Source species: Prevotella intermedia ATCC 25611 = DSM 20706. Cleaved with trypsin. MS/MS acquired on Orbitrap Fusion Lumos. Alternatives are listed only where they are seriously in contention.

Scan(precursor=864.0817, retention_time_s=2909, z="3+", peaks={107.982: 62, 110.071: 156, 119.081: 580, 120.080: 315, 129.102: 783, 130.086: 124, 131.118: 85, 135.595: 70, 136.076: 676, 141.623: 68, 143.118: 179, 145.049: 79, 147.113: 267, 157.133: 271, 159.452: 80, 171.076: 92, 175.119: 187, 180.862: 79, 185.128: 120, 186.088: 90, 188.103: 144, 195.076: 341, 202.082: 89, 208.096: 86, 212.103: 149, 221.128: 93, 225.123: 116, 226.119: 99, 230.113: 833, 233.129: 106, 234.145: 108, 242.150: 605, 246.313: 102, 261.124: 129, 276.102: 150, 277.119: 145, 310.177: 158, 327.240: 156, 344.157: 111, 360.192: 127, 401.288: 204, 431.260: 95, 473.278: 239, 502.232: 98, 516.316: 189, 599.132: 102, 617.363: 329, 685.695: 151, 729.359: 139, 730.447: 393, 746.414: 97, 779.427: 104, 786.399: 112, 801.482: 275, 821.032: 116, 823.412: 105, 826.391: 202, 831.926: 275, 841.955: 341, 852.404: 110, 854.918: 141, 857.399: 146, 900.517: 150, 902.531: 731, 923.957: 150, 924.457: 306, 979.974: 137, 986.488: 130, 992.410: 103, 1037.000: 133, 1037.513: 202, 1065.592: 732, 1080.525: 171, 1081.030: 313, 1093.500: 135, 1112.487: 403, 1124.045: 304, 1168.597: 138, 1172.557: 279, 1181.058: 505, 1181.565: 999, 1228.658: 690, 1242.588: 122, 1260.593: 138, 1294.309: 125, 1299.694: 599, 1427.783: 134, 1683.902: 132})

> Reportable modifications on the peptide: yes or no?
No.

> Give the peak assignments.
175.119	y1 +R
401.288	y3 +IL
516.316	y4 +D
617.363	y5 +T
730.447	y6 +L
801.482	y7 +A
902.531	y8 +T
1065.592	y9 +Y
1228.658	y10 +Y
1299.694	y11 +A
1427.783	y12 +K
986.488	y17^2+
1037.000	y18^2+ +T
1080.525	y19^2+ +S
1124.045	y20^2+ +S
1181.058	y21^2+ +N
230.113	b2 +TQ
344.157	b3 +N
1172.557	y21-17^2+
212.103	b2-18
136.076	imm Y
1081.030	y19^2+ isotope
1181.565	y21^2+ isotope

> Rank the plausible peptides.
#1 TQNSSTDNADEKAYYTALTDILR: confident

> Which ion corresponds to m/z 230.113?
At m/z 230.113: b2, corresponding to the first 2 residues (TQ), charge 1+.

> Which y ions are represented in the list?
y1, y3, y4, y5, y6, y7, y8, y9, y10, y11, y12, y17, y18, y19, y20 and y21.

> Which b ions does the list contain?
b2 and b3.

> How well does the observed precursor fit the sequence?
m/z (calc) = 864.0804; error = +1.5 ppm.